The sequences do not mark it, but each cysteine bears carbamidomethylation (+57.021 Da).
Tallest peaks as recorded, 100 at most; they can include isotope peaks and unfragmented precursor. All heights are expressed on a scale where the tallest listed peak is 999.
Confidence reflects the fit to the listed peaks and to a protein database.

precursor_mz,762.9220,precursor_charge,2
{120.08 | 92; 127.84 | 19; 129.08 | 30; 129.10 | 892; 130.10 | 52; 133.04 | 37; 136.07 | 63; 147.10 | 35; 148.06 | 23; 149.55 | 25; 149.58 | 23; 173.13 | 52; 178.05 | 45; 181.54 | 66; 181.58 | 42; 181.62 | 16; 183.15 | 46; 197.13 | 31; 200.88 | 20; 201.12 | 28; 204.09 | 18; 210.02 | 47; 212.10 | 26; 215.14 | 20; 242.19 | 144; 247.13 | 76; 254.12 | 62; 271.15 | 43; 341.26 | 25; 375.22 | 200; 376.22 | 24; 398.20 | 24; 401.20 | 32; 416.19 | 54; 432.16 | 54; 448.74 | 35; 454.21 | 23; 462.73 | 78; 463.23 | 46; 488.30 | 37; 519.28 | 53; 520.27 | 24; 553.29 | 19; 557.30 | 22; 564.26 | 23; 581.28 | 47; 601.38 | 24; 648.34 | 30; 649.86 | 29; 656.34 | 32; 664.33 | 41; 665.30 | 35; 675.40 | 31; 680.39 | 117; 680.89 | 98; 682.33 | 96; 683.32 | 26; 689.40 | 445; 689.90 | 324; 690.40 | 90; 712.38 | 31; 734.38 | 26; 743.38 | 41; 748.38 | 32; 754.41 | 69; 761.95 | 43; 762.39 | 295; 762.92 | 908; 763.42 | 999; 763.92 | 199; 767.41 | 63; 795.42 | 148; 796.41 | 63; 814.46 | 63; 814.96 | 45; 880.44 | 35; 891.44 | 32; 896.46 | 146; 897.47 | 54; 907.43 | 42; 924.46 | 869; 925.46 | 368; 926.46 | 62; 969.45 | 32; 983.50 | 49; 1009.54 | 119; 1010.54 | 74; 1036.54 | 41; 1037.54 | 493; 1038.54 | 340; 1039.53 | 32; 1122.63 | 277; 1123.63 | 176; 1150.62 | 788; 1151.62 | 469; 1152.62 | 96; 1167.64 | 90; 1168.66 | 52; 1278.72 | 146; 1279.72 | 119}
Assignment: NRFYTIEILKVE
Confidence in the match: 99%
Could also be: none in contention
PTMs: none
Calculated monoisotopic mass: 1523.8348 Da
Precursor error: -3.5 ppm
Matched intensity: 75%
Cleavages seen: 9 of 11
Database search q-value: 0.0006
From protein: Prolactin-inducible protein (PIP, P12273)
Position in protein: 135-146
Organism: Homo sapiens
Precursor neutral mass: 1523.829 Da
Order taken from the database: N1-R2, F3-Y4
Annotated peaks: immonium F (120.08); immonium Y (136.07); y1 (148.06); int(TI-H2O) (197.13); int(TI) (215.14); int(LK) (242.19); y2 (247.13); b2-NH3 (254.12); b2 (271.15); y3 (375.22); y3 M+1 (376.22); b6^2 (398.20); b7-NH3^2 (454.21); b7^2 (462.73); y4 (488.30); b4-NH3 (564.26); b4 (581.28); b5-NH3 (665.30); b11-H2O^2 (680.39); b11-H2O^2 M+1 (680.89); b5 (682.33); b11^2 (689.40); b11^2 M+1 (689.90); b11^2 M+2 (690.40); precursor-NH3^2 (754.41); precursor^2 (762.92); precursor^2 M+1 (763.42); precursor^2 M+2 (763.92); a6 (767.41); b6 (795.42); a7 (896.46); a7 M+1 (897.47); b7-NH3 (907.43); b7 (924.46); b7 M+1 (925.46); b7 M+2 (926.46); a8 (1009.54); a8 M+1 (1010.54); b8 (1037.54); b8 M+1 (1038.54); b8 M+2 (1039.53); a9 (1122.63); a9 M+1 (1123.63); b9 (1150.62); b9 M+1 (1151.62); b9 M+2 (1152.62); b10 (1278.72); b10 M+1 (1279.72)

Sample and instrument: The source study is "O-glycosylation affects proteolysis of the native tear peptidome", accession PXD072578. This sample is of Homo sapiens origin. Recorded for this sample: material: tear fluid; extract: endogenous peptides (10 kDa filtrate). No protease was used to prepare these peptides. Setup: Orbitrap Eclipse, HCD.